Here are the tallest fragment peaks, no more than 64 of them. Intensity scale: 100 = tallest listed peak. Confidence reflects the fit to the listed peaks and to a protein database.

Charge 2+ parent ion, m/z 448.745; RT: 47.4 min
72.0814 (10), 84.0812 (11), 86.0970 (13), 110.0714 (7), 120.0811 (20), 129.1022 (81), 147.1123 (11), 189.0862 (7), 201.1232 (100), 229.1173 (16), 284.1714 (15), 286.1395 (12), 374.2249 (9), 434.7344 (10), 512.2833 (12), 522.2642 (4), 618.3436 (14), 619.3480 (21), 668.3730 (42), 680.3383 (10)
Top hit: DLGVVEHK (0.99)
PTMs: none; Molecular formula: C39H65N11O13; Share of listed intensity explained: 78%; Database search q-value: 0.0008; Protein: 7-cyano-7-deazaguanine synthase (queC, Q88NI3); Protein positions: 54-61; Organism: Pseudomonas putida; Order not shown by the fragments: D1-L2, V5-E6
Fragment matches:
| m/z | ion |
|---|---|
| 72.0814 | immonium V |
| 84.0812 | immonium K-NH3 |
| 86.0970 | immonium L/I |
| 110.0714 | immonium H |
| 129.1022 | y1-H2O |
| 147.1123 | y1 |
| 201.1232 | a2 |
| 229.1173 | b2 |
| 284.1714 | y2 |
| 286.1395 | b3 |
| 512.2833 | y4 |
| 668.3730 | y6 |

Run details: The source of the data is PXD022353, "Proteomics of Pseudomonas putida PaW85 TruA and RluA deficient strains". This sample is of Pseudomonas putida KT2440 origin. The sample: strain: PaW85 (KT2440 isogenic); material: whole cells; genotype: truA deletion; medium: M9 glucose + casamino acids; time: mid-log phase. The proteins had been digested by trypsin. Instrument | LTQ Orbitrap XL.